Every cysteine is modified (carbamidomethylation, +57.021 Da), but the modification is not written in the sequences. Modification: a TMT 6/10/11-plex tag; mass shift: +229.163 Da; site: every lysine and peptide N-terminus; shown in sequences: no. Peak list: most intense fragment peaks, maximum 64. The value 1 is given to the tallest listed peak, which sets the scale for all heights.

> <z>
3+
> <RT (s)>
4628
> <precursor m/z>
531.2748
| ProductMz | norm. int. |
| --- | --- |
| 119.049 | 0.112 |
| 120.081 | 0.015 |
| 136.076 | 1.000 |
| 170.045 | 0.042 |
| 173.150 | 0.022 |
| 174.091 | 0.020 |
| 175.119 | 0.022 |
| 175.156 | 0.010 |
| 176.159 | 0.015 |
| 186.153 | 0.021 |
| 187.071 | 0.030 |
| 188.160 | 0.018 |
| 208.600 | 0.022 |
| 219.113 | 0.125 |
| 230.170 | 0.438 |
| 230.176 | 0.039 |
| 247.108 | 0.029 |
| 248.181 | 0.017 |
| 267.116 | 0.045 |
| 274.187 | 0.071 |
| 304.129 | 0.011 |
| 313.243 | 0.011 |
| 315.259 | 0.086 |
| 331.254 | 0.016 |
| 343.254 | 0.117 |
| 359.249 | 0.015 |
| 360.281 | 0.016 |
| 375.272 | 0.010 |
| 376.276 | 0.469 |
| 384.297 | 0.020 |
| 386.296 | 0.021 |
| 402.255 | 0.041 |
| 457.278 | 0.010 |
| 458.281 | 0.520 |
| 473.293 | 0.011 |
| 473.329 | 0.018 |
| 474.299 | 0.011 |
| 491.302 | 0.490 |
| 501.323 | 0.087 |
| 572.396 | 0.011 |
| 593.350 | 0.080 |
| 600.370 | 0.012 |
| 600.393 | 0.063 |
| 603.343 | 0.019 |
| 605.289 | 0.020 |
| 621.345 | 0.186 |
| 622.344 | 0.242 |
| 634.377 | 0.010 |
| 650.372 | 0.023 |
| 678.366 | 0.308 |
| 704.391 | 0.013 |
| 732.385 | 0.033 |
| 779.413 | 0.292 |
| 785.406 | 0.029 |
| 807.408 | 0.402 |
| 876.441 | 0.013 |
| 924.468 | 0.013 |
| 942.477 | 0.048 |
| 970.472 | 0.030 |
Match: IDYGEYMDK [99%]
Elemental formula: C66[13C]8H112N12[15N]2O22S | Theoretical neutral mass: 1590.8005 Da | Precursor error: +1.3 ppm | Explained intensity: 81% | From protein: Single-stranded DNA-binding protein, mitochondrial (SSBP1, Q04837) | Protein positions: 114-122 | Taxon: Homo sapiens | Neutral mass: 1590.803 Da | Residues the ladder does not order: none
Annotated peaks:
y(1) +K 376.276
y(2) +D 491.302
y(3) +M 622.344
y(4) +Y 785.406
b(1) +I 343.254
b(2) +D 458.281
b(3) +Y 621.345
b(4) +G 678.366
b(5) +E 807.408
b(6) +Y 970.472
y(1)-NH3 359.249
y(2)-H2O 473.293
a(1) 315.259
a(3) 593.350
a(4) 650.372
a(5) 779.413
a(6) 942.477
internal-GE 187.071
imm(Y) 136.076
intact tag 230.170

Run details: The sample is from Homo sapiens. The sample: run type: fraction series; material: cells; fraction: 3. Proteins were digested with trypsin. Mass spectrometer: Q Exactive HF. Fragmentation method: HCD.